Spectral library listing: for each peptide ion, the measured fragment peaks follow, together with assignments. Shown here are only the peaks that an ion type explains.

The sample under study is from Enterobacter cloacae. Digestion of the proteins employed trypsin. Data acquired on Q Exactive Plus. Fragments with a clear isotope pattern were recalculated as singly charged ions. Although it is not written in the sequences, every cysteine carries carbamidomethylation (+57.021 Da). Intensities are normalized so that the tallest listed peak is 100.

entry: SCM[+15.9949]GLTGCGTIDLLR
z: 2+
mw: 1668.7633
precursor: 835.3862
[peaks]
m/z 175.119, intensità 12 = y1
m/z 205.064, intensità 5 = int(M[+15.9949]G)
m/z 248.070, intensità 14 = b2
m/z 288.203, intensità 5 = y2
m/z 318.149, intensità 6 = int(M[+15.9949]GL)
m/z 395.106, intensità 4 = b3
m/z 401.288, intensità 15 = y3
m/z 434.115, intensità 4 = b4-H2O
m/z 452.128, intensità 10 = b4
m/z 501.216, intensità 8 = b5-CH4SO
m/z 516.317, intensità 11 = y4
m/z 537.217, intensità 15 = a5
m/z 547.201, intensità 3 = b5-H2O
m/z 565.213, intensità 5 = b5
m/z 602.261, intensità 3 = b6-CH4SO
m/z 629.399, intensità 4 = y5
m/z 648.246, intensità 3 = b6-H2O
m/z 666.262, intensità 2 = b6
m/z 730.454, intensità 4 = y6
m/z 787.470, intensità 21 = y7
m/z 947.499, intensità 15 = y8
m/z 1004.521, intensità 67 = y9
m/z 1087.562, intensità 4 = y10-H2O
m/z 1105.569, intensità 100 = y10
m/z 1218.655, intensità 11 = y11
m/z 1258.658, intensità 2 = y12-NH3
m/z 1275.675, intensità 41 = y12
m/z 1358.715, intensità 10 = y13-CH4SO
m/z 1404.706, intensità 3 = y13-H2O
m/z 1422.716, intensità 4 = y13
Reliability: 0.99

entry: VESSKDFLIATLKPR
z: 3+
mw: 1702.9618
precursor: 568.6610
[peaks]
m/z 120.081, intensità 15 = Imm-F
m/z 175.119, intensità 15 = y1
m/z 201.124, intensità 34 = a2
m/z 216.135, intensità 4 = int(SK)
m/z 229.119, intensità 22 = b2
m/z 272.172, intensità 14 = y2
m/z 307.704, intensità 8 = y5²⁺
m/z 400.268, intensità 19 = y3
m/z 504.281, intensità 4 = int(KDFL)
m/z 513.352, intensità 23 = y4
m/z 531.281, intensità 4 = b5
m/z 614.401, intensità 50 = y5
m/z 651.410, intensità 6 = y11²⁺
m/z 667.429, intensità 4 = y6-H2O
m/z 685.438, intensità 100 = y6
m/z 694.917, intensità 5 = y12²⁺
m/z 793.375, intensità 13 = b7
m/z 793.955, intensità 4 = y14-H2O²⁺
m/z 798.524, intensità 32 = y7
m/z 802.952, intensità 7 = y14²⁺
m/z 878.467, intensità 6 = a8
m/z 888.445, intensità 4 = b8-H2O
m/z 906.459, intensità 36 = b8
m/z 911.609, intensità 11 = y8
m/z 1019.549, intensità 4 = b9
m/z 1058.687, intensità 5 = y9
m/z 1173.705, intensità 9 = y10
m/z 1287.683, intensità 42 = b12-NH3
m/z 1457.854, intensità 6 = y13-H2O
m/z 1475.865, intensità 41 = y13
m/z 1586.901, intensità 5 = y14-H2O
m/z 1604.916, intensità 3 = y14
Reliability: 0.99

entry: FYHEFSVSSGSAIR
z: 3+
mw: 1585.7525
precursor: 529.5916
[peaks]
m/z 110.072, intensità 44 = Imm-H
m/z 120.081, intensità 79 = Imm-F
m/z 136.076, intensità 47 = Imm-Y
m/z 158.092, intensità 9 = y1-NH3
m/z 175.071, intensità 9 = int(SS)
m/z 175.120, intensità 66 = y1
m/z 185.129, intensità 15 = int(AI)
m/z 267.109, intensità 12 = int(HE)
m/z 286.661, intensità 8 = y6-H2O²⁺
m/z 288.204, intensità 11 = y2
m/z 359.242, intensità 22 = y3
m/z 446.273, intensità 19 = y4
m/z 448.200, intensità 22 = b3
m/z 503.297, intensità 74 = y5
m/z 572.313, intensità 9 = y6-H2O
m/z 577.240, intensità 22 = b4
m/z 590.327, intensità 77 = y6
m/z 659.354, intensità 16 = y7-H2O
m/z 677.360, intensità 100 = y7
m/z 793.333, intensità 37 = b6-H2O
m/z 811.343, intensità 39 = b6
Reliability: 0.99

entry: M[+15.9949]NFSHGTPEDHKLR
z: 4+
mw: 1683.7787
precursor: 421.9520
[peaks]
m/z 120.081, intensità 22 = Imm-F
m/z 175.120, intensità 42 = y1
m/z 288.204, intensità 18 = y2
m/z 342.131, intensità 14 = int(PED)
m/z 416.300, intensità 29 = y3
m/z 498.261, intensità 13 = y8²⁺
m/z 553.358, intensità 100 = y4
m/z 668.391, intensità 20 = y5
m/z 797.436, intensità 6 = y6
m/z 876.473, intensità 12 = y7-H2O
m/z 894.481, intensità 57 = y7
m/z 1034.545, intensità 12 = y9-H2O
m/z 1052.559, intensità 13 = y9
m/z 1189.608, intensità 20 = y10
m/z 1276.642, intensità 18 = y11
m/z 1423.723, intensità 6 = y12
Reliability: 0.99